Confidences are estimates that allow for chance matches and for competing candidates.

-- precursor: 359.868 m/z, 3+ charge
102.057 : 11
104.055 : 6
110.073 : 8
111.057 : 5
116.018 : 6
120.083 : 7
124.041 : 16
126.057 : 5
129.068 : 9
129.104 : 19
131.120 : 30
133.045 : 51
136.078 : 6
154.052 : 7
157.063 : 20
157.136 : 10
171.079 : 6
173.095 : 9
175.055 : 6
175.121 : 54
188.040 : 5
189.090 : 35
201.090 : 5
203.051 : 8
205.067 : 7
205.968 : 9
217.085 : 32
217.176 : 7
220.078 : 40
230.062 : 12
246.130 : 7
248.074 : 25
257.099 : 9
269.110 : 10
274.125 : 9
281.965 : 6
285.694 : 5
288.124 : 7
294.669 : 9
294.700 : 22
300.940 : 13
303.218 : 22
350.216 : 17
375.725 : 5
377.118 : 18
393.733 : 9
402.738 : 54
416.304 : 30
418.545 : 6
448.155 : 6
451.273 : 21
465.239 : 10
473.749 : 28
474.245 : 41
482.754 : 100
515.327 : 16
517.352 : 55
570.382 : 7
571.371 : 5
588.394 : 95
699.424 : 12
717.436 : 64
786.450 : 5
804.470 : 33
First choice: IC[+57.0215]SEATLKR, probability 0.99
Modified residues: carbamidomethylation on C2; Elemental formula: C44H80N14O15S; Theoretical neutral mass: 1076.5648 Da; Explained intensity: 74%; Bond coverage: 8 of 8; Protein: Haloacid dehalogenase-like hydrolase (RAK27_14195, A0AAW9KCF9); Residues: 137-145; Species: Carnobacterium maltaromaticum; Residues whose order the peaks leave open: none
Peaks accounted for:
102.057 imm(E)
133.045 imm(C(cam))
173.095 int(AT)
175.121 y1
189.090 int(SE-CO)
201.090 int(EA)
217.085 int(SE)
220.078 int(C[+57.0215]S-CO)
230.062 int(C[+57.0215]S-H2O)
246.130 a2
248.074 int(C[+57.0215]S)
274.125 b2
285.694 y5-H2O^2
288.124 int(SEA)
294.700 y5^2
303.218 y2
350.216 y6-H2O^2
377.118 int(C[+57.0215]SE)
393.733 y7-H2O^2
402.738 y7^2
416.304 y3
448.155 int(C[+57.0215]SEA)
473.749 y8-H2O^2
474.245 y8-NH3^2
482.754 y8^2
517.352 y4
570.382 y5-H2O
588.394 y5
699.424 y6-H2O
717.436 y6
804.470 y7

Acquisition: Sample conditions: material: bacterial cells; medium: meat simulation medium; time: exponential growth phase. The proteins had been digested by trypsin. Note that the data were acquired on Q Exactive HF-X with HCD fragmentation.